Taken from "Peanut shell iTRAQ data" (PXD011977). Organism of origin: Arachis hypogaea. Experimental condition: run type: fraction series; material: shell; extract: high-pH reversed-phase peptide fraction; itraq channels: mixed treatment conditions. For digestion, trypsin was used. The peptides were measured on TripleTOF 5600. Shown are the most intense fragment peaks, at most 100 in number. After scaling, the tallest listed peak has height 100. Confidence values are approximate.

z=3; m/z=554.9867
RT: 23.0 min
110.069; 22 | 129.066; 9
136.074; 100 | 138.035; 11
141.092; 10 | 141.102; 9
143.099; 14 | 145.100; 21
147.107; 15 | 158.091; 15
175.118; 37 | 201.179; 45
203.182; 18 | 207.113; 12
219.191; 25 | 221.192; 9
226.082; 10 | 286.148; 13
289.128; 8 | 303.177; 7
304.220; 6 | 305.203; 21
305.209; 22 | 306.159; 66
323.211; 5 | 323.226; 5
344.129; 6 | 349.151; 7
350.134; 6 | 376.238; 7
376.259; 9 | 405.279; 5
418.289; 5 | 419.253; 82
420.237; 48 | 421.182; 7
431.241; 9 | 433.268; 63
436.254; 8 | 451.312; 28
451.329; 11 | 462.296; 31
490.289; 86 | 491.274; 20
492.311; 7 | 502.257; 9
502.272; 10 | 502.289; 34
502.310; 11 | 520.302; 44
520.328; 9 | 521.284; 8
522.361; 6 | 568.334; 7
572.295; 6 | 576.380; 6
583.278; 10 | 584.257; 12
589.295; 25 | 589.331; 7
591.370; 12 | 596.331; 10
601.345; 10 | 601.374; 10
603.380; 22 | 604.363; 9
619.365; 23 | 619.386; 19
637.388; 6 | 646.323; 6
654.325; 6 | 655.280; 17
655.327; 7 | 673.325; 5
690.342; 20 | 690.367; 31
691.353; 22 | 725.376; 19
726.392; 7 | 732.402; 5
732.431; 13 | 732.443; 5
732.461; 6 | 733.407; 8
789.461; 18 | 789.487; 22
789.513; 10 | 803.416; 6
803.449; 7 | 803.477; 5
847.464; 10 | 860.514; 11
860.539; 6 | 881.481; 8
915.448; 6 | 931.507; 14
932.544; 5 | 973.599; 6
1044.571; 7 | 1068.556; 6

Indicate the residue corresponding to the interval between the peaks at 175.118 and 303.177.
The peaks are 128.059 apart, matching glutamine (Q) with residue mass 128.059.

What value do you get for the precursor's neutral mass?
1661.938 Da, i.e. (m/z − 1.00728) × 3.

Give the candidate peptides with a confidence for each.
  (itraq8)-QSVLGAITSAQQR (confident)

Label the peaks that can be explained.
158.091 y1-NH3
175.118 y1
286.148 y2-NH3
303.177 y2
405.279 a1
431.241 y3
433.268 b1
492.311 a2
502.272 y4
502.289 b2-H2O
520.302 b2
589.295 y5
591.370 a3
619.365 b3
673.325 y6-NH3
690.342 y6
732.461 b4
789.487 b5
803.449 y7
860.514 b6
931.507 y9
973.599 b7
1044.571 y10

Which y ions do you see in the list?
y1, y2, y3, y4, y5, y6, y7, y9 and y10.

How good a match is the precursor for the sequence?
We calculate m/z 554.9862, so the error is +0.9 ppm.

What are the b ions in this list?
b1, b2, b3, b4, b5, b6 and b7.

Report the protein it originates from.
eRF1/Pelota-like N-terminal domain-containing protein (Ahy_A05g022579, A0A445D0X9), residues 200 to 212 (shared; other genes: 3).